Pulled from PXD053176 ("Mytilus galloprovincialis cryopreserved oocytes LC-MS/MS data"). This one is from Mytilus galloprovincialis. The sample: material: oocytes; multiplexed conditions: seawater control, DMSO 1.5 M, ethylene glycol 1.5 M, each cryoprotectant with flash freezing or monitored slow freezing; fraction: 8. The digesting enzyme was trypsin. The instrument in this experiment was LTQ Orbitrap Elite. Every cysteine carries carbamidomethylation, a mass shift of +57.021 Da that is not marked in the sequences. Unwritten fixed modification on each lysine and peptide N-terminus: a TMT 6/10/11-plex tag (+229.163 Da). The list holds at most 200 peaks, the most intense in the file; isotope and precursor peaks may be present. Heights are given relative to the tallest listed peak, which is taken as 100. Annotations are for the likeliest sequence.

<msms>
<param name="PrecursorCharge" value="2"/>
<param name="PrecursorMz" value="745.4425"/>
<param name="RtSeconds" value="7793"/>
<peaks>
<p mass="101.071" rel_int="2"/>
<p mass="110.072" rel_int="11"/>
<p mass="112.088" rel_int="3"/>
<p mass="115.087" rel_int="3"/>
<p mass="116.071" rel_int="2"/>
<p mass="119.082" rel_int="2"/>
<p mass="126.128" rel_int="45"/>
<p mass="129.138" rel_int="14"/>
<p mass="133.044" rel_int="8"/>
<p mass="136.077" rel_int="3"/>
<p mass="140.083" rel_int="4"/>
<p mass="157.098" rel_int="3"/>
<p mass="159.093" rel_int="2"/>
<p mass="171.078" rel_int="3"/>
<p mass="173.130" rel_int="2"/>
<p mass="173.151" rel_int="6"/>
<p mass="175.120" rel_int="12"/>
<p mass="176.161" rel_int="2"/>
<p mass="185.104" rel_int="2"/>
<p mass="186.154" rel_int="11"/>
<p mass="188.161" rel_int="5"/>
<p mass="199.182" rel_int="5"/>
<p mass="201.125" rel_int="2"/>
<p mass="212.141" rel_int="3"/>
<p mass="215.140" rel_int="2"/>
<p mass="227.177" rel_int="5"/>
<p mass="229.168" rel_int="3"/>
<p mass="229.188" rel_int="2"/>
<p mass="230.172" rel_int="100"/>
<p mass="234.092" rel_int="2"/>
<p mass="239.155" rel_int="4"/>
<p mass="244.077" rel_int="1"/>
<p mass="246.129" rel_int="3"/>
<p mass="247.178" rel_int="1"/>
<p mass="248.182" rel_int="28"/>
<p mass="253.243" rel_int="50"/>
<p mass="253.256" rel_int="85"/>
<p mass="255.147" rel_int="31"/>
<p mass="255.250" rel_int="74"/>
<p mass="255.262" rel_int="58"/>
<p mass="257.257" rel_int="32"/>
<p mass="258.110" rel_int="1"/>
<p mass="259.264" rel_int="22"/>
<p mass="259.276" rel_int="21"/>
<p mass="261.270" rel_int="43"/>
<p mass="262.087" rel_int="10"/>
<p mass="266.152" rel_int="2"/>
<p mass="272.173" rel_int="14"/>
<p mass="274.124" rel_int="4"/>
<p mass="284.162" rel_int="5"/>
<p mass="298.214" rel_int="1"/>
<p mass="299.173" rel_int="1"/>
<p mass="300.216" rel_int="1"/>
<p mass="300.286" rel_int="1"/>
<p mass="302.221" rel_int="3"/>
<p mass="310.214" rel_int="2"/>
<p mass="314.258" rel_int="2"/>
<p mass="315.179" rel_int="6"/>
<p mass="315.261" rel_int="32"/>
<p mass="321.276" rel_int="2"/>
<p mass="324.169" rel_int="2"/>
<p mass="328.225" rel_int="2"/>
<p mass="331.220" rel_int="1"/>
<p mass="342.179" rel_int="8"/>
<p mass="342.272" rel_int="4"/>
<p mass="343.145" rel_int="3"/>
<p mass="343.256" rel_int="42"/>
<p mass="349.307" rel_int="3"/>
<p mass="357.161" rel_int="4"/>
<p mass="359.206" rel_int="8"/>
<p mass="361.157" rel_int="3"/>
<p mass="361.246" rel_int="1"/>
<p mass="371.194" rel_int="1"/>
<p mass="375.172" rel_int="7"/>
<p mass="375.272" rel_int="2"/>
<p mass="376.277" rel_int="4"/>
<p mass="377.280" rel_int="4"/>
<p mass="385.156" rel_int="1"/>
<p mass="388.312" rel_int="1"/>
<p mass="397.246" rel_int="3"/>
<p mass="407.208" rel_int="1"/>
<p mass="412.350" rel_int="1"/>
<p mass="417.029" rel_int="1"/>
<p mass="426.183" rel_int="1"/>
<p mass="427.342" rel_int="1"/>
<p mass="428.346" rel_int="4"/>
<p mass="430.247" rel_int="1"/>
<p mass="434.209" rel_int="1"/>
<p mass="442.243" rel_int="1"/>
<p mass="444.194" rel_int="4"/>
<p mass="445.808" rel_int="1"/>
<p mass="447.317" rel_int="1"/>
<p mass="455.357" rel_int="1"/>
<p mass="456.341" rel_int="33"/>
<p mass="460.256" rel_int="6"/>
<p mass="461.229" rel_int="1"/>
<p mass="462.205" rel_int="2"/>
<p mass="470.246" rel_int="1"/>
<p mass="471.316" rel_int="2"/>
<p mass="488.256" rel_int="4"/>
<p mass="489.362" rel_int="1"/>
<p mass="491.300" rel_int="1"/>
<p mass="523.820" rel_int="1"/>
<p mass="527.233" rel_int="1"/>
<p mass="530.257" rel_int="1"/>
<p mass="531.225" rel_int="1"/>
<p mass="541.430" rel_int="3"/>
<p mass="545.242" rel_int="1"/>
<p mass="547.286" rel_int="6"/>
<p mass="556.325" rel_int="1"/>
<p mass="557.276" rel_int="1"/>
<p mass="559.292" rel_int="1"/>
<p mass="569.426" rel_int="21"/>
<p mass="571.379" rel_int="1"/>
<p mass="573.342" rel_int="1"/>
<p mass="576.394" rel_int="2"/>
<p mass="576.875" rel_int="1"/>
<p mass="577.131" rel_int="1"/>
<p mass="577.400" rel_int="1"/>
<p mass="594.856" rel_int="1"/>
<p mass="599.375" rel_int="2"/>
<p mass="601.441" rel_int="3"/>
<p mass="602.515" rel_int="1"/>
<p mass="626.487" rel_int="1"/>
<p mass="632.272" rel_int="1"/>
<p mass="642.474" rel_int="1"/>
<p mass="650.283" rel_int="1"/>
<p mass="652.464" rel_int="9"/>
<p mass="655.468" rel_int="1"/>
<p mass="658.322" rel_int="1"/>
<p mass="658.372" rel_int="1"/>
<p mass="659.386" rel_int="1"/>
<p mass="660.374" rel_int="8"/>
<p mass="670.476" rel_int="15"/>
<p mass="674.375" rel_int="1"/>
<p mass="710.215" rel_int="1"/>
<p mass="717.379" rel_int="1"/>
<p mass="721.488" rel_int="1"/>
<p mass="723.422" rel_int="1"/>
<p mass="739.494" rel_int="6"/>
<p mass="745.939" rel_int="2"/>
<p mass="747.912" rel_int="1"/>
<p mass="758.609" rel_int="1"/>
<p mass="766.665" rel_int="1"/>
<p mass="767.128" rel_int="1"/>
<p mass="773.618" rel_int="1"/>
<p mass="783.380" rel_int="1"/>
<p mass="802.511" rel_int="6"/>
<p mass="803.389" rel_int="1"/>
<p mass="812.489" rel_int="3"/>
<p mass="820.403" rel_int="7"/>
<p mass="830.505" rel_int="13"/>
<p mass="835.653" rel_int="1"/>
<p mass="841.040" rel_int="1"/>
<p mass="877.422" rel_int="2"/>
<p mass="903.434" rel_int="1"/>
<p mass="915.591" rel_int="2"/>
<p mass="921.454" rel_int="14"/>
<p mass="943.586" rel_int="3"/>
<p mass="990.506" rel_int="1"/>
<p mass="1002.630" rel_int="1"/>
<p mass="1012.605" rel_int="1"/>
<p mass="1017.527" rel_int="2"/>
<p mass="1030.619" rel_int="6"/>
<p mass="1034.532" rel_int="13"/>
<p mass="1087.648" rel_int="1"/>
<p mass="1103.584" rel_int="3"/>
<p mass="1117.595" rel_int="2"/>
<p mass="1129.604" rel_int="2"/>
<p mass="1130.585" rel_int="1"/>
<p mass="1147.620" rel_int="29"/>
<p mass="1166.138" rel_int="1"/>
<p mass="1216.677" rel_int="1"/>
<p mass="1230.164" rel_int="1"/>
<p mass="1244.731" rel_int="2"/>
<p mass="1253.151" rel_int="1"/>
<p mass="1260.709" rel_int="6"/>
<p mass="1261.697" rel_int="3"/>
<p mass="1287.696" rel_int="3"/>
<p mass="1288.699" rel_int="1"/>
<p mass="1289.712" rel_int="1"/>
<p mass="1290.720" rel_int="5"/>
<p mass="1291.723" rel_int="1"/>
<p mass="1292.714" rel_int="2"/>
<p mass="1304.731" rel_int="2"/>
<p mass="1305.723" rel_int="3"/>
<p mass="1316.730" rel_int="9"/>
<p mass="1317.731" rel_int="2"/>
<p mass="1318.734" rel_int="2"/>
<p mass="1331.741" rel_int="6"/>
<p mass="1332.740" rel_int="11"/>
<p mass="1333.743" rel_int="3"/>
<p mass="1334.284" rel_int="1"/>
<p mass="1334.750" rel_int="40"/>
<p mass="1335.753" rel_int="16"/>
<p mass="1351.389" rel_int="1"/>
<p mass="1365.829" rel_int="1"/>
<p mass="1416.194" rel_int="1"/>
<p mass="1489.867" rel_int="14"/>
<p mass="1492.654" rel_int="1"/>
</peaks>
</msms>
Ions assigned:
y1 +R	175.120
y2 +P	272.173
y3 +S	359.206
y4 +T	460.256
y5 +S	547.286
y6 +L	660.374
y7 +C	820.403
y8 +T	921.454
y8²⁺	461.229
y9 +I	1034.532
y10 +L	1147.620
b1 +I	343.256
b2 +L	456.341
b3 +I	569.426
b4 +T	670.476
b5 +C	830.505
b6 +L	943.586
b7 +S	1030.619
y2-NH3	255.147
y3-NH3	342.179
y4-H2O	442.243
y5-NH3	530.257
y8-H2O	903.434
y10-H2O	1129.604
y10-NH3	1130.585
b4-H2O	652.464
b5-H2O	812.489
b7-H2O	1012.605
a1	315.261
a2	428.346
a3	541.430
a4	642.474
a5	802.511
a6	915.591
a7	1002.630
precursor	1489.867
LIT-H2O internal	310.214
LIT internal	328.225
CLS-H2O internal	343.145
ITC-H2O internal	357.161
CLS internal	361.157
ITC internal	375.172
TCLS internal	462.205
LITC internal	488.256
imm R-NH3	112.088
imm C(cam)	133.044
intact tag	230.172
reporter	126.128
reporter	129.138
Candidate: ILITCLSTSPR
Match confidence: very high, 99%
Mods: only the fixed ones | Theoretical neutral mass: 1488.8537 Da | Share of listed intensity explained: 42% | Cleavages seen: 10 of 10 | Measured neutral mass: 1488.870 Da